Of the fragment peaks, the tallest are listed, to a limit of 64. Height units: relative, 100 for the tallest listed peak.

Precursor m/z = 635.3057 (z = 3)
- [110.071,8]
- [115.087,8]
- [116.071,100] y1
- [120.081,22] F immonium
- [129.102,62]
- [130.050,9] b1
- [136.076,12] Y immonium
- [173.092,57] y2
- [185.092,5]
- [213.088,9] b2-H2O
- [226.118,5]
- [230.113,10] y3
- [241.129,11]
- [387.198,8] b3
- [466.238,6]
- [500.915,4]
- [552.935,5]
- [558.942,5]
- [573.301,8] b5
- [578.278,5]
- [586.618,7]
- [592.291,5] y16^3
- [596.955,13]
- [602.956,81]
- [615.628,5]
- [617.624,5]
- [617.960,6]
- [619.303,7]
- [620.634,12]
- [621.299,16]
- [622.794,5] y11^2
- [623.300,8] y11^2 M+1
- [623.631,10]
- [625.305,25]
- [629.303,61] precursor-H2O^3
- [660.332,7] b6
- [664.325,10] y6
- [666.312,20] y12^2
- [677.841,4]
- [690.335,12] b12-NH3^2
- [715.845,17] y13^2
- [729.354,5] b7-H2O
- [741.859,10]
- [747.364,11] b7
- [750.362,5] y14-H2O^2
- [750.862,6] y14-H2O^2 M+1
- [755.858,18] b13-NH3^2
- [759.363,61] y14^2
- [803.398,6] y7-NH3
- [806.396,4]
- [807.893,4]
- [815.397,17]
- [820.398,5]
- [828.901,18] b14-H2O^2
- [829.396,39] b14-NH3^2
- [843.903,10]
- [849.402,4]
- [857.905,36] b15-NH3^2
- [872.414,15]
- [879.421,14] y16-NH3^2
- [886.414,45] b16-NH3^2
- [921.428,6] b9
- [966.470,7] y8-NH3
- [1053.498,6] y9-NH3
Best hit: (ac)-STRSVSSSSYRRMFGGP (99%)
Modified residues: acetylation on the N-terminus; Elemental formula: C79H126N26O27S; Theoretical neutral mass: 1902.9006 Da; Intensity explained: 63%; Cleavages seen: 11 of 16; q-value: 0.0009; Protein's organism: Homo sapiens; Measured neutral mass: 1902.895 Da

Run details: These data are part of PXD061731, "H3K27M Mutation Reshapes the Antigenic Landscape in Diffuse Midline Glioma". Taxon: Homo sapiens. Experimental condition: strain: BT245; material: cells; genotype: H3K27M knockout (mutant H3F3A allele disrupted); health: diffuse midline glioma, H3K27-altered; treatment: untreated; medium: tumour stem medium; extract: HLA class I immunoprecipitation (W6/32). The analysis was done without digesting the sample with a protease. Data were collected with HCD fragmentation on Orbitrap Exploris 480.